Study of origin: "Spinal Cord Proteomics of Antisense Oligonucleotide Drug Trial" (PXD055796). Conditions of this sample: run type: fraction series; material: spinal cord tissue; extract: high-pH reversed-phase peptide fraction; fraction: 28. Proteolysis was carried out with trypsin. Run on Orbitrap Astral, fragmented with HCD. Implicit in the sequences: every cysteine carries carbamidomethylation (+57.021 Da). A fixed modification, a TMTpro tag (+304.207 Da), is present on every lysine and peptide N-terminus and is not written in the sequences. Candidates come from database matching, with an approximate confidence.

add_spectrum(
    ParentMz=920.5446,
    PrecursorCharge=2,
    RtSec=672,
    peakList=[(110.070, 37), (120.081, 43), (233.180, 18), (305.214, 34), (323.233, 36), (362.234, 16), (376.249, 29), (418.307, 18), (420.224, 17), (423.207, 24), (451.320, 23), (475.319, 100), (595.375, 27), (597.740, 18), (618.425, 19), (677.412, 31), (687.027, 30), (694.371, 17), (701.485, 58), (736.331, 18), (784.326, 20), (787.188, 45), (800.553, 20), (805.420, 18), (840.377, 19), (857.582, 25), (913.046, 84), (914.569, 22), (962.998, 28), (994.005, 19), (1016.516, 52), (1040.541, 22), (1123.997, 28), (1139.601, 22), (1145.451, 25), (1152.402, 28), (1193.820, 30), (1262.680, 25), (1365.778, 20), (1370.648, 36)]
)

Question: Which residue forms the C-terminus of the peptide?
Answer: Lysine (K)

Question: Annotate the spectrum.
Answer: 305.214 (whole tag); 376.249 (b1); 451.320 (y1); 475.319 (b2); 595.375 (y3); 701.485 (b4); 800.553 (b5); 857.582 (b6); 1040.541 (y7); 1139.601 (y8); 1365.778 (y10)

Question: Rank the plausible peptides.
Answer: AVLLVGLCDSGK
How sure: very high

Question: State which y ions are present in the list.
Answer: y1, y3, y7, y8 and y10.

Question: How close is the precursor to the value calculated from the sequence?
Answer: With a calculated m/z of 920.5465, the error comes to -2.1 ppm.